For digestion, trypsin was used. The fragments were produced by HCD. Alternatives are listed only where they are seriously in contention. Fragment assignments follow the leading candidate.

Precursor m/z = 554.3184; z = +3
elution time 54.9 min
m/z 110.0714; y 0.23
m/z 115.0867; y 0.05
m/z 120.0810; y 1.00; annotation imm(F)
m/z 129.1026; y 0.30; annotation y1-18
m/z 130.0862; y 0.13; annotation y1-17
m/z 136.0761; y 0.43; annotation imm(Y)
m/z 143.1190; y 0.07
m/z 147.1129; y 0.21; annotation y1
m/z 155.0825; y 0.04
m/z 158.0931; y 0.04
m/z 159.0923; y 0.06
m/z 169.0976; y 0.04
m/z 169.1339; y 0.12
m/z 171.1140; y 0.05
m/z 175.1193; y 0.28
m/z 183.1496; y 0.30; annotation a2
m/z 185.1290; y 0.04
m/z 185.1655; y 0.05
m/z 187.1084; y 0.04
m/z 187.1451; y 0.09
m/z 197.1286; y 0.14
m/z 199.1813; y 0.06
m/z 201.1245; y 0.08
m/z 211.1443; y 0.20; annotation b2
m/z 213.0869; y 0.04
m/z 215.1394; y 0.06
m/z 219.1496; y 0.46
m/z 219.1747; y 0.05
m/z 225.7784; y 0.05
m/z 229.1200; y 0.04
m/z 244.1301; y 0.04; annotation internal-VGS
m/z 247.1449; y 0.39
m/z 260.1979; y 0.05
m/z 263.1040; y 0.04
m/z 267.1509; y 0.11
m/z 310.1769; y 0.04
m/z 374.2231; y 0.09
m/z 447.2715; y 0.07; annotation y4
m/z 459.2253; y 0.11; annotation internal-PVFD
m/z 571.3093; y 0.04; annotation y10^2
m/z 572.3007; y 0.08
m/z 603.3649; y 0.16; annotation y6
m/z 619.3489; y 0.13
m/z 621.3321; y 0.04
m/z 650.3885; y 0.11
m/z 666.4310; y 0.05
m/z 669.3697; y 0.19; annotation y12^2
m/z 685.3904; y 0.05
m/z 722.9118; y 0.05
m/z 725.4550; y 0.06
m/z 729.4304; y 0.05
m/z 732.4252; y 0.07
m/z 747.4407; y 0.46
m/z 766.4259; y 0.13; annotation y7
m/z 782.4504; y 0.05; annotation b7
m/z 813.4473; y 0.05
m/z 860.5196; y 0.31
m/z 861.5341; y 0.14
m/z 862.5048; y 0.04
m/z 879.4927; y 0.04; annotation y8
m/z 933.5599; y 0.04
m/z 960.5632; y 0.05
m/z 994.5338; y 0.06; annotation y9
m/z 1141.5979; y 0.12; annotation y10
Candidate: IPIPVFDIYGVGSRK
Confidence in the match: confident
Modified residues: none
Calculated monoisotopic mass: 1659.9348 Da
Intensity explained: 43%
Bond coverage: 9 of 14
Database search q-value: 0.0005
Residues whose order the peaks leave open: I1-P2, P4-V5, G10-V11, G12-R14